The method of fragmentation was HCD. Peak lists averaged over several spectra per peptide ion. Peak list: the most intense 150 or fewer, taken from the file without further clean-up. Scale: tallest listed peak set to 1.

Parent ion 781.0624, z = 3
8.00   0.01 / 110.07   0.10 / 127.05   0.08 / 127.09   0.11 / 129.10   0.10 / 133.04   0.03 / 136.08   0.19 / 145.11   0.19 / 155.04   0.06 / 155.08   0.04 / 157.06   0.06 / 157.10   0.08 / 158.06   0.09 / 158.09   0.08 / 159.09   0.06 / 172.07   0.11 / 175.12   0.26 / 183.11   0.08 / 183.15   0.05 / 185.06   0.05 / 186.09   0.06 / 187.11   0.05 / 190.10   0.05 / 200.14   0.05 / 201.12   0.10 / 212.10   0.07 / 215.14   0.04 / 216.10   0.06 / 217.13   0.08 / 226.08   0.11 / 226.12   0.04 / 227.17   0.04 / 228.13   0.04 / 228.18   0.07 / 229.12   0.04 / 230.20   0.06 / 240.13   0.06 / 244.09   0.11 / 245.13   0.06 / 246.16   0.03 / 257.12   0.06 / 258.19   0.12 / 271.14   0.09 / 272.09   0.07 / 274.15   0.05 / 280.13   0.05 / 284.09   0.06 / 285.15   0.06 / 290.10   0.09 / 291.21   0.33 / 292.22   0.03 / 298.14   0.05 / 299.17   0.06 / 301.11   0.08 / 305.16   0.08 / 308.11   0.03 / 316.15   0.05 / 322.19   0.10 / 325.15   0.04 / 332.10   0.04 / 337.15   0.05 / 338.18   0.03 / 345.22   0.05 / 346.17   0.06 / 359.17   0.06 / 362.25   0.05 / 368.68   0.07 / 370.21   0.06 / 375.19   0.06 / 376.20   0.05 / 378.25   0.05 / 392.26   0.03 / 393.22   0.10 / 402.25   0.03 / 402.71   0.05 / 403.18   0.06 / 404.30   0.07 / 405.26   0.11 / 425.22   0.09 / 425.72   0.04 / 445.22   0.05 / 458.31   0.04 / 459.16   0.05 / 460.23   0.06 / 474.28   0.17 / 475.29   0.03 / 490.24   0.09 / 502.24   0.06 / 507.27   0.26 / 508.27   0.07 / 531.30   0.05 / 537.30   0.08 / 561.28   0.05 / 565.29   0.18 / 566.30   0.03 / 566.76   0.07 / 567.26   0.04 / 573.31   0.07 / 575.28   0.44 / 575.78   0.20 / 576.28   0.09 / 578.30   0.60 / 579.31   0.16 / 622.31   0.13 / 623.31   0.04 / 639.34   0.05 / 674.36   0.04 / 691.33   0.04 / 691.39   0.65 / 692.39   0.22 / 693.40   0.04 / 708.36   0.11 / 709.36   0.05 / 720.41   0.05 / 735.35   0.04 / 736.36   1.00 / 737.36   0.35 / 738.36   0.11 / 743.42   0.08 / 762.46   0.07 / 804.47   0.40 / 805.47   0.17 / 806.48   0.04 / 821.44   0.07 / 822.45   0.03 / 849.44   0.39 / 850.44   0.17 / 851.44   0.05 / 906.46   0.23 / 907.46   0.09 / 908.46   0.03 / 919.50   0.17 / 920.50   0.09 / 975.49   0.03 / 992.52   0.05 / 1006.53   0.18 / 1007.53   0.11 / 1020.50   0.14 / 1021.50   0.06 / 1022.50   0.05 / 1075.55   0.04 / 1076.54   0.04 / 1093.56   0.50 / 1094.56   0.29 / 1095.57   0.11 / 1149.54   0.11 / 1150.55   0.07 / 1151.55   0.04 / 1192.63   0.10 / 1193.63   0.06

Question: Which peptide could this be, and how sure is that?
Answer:
1. [+144.1021]-IFC[+57.0215]GNLGNEVSSDILANAFR (firm)

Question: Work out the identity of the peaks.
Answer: [(736.36, "b5"), (691.39, "y6"), (578.30, "y5"), (1093.56, "y10"), (804.47, "y7"), (849.44, "b6"), (737.36, "b5 M+1"), (1094.56, "y10 M+1"), (507.27, "y4"), (175.12, "y1"), (906.46, "b7"), (692.39, "y6 M+1"), (145.11, "whole tag"), (1006.53, "y9"), (565.29, "b3"), (805.47, "y7 M+1"), (850.44, "b6 M+1"), (919.50, "y8"), (579.31, "y5 M+1"), (1020.50, "b8"), (622.31, "b4"), (258.19, "b1"), (172.07, "int. GN"), (1149.54, "b9"), (405.26, "b2"), (738.36, "b5 M+2"), (226.08, "int. NE-H2O"), (708.36, "a5"), (244.09, "int. NE"), (1095.57, "y10 M+2"), (1007.53, "y9 M+1"), (322.19, "y2"), (1192.63, "y11"), (393.22, "y3"), (201.12, "int. EV-CO"), (290.10, "int. SSD"), (907.46, "b7 M+1"), (490.24, "y4-NH3"), (920.50, "y8 M+1"), (301.11, "int. GNE"), (158.09, "y1-NH3"), (305.16, "y2-NH3"), (537.30, "a3"), (821.44, "a6"), (508.27, "y4 M+1"), (272.09, "int. SSD-H2O"), (1150.55, "b9 M+1"), (370.21, "int. LANA"), (186.09, "int. AN"), (1021.50, "b8 M+1"), (299.17, "int. LAN"), (1193.63, "y11 M+1"), (216.10, "int. NE-CO"), (257.12, "int. ANA"), (285.15, "int. GNL"), (230.20, "a1"), (403.18, "int. EVSS"), (298.14, "int. EVS-H2O"), (187.11, "int. VS"), (851.44, "b6 M+2"), (316.15, "int. EVS"), (992.52, "a8"), (376.20, "y3-NH3"), (200.14, "int. NL-CO"), (561.28, "y5-NH3"), (709.36, "a5 M+1"), (1022.50, "b8 M+2"), (227.17, "int. IL"), (229.12, "int. EV"), (332.10, "int. C[+57.0215]GN"), (674.36, "y6-NH3"), (1151.55, "b9 M+2"), (228.13, "int. NL"), (623.31, "b4 M+1"), (693.40, "y6 M+2"), (1075.55, "y10-H2O"), (1076.54, "y10-H2O M+1"), (806.48, "y7 M+2"), (908.46, "b7 M+2"), (308.11, "int. FC[+57.0215]"), (133.04, "imm. C(cam)"), (566.30, "b3 M+1"), (822.45, "a6 M+1")]

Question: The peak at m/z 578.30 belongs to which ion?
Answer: It is y5 at m/z 578.30: the last 5 residues (ANAFR), charge 1+.

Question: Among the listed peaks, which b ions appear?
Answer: b1, b2, b3, b4, b5, b6, b7, b8 and b9.